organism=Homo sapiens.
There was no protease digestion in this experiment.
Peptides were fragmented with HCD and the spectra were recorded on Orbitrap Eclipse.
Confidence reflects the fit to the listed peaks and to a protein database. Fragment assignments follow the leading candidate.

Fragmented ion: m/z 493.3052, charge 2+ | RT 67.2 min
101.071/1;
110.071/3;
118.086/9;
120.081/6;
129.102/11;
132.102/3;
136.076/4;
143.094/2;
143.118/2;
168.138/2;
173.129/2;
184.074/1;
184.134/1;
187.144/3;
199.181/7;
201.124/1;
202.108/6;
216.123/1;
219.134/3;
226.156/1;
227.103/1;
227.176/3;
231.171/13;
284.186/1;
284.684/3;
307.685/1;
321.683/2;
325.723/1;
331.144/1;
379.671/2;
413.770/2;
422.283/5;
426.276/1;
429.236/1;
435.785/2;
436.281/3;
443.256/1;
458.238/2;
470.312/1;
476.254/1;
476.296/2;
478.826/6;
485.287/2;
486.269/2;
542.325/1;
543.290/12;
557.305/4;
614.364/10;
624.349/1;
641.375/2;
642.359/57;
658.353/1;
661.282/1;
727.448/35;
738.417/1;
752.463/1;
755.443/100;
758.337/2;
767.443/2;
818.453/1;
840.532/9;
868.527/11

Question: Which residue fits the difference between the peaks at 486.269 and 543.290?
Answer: The separation is 57.021, consistent with glycine (G) at residue mass 57.021.

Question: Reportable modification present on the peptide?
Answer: Negative.

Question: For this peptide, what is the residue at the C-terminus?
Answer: Valine (V)

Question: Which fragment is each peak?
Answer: 118.086 -> y1, 173.129 -> int. TV-CO, 199.181 -> int. LI-CO, 201.124 -> int. TV, 227.176 -> int. LI, 231.171 -> y2, 321.683 -> b6^2, 486.269 -> b4, 543.290 -> b5, 614.364 -> a6, 624.349 -> b6-H2O, 642.359 -> b6, 727.448 -> a7, 738.417 -> b7-NH3, 755.443 -> b7, 840.532 -> a8, 868.527 -> b8

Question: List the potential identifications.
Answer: RTVEGVLIV
Chance of being right: 0.99

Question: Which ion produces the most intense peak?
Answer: The peak at m/z 755.443 is assigned to b7, which represents the first 7 residues (RTVEGVL), charge 1+.

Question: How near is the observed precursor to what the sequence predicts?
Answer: Calc. m/z 493.3057, error -0.9 ppm.

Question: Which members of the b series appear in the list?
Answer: b4, b5, b6, b7 and b8.